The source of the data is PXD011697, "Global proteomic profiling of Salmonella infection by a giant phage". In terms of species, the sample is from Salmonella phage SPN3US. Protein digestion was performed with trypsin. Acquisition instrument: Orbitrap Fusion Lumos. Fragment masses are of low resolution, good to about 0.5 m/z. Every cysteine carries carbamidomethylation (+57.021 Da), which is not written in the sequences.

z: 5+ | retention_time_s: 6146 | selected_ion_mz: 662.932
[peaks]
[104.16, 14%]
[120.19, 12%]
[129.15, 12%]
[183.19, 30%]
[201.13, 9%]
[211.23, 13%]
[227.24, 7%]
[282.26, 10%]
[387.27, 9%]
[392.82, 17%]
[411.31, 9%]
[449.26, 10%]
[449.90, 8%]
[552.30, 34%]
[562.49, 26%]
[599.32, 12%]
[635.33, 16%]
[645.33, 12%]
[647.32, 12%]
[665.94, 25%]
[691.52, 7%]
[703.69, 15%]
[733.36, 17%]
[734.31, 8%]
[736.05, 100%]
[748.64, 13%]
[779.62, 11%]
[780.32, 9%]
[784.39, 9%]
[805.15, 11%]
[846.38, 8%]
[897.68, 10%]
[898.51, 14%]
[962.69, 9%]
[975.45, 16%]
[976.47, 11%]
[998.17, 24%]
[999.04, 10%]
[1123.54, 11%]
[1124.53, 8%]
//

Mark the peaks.
104.16 [immonium M], 120.19 [immonium F], 227.24 [b4-H2O++], 392.82 [y6++], 449.26 [y7++], 562.49 [y9++], 599.32 [y14+++], 647.32 [y5], 665.94 [y16+++], 703.69 [y17+++], 733.36 [b6], 734.31 [b6 M+1], 736.05 [y18+++], 748.64 [y12++], 779.62 [y19+++], 784.39 [y6], 805.15 [y13++], 846.38 [b7], 962.69 [y15++], 975.45 [b8], 976.47 [b8 M+1], 998.17 [y16++], 1123.54 [y9], 1124.53 [y9 M+1]

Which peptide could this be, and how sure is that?
* LKNDFDLEMPIAEWLDKEPELHEETLR 99%

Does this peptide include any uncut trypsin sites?
The enzyme failed to cut after K2 and K17, giving a count of 2.

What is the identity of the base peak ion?
m/z: 736.05 | Ion: y18+++ | Description: the last 18 residues (PIAEWLDKEPELHEETLR), charge 3+

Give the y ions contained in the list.
y5, y6, y7, y9, y12, y13, y14, y15, y16, y17, y18 and y19.

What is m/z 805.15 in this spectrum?
m/z 805.15 represents y13++, namely the last 13 residues (LDKEPELHEETLR), charge 2+.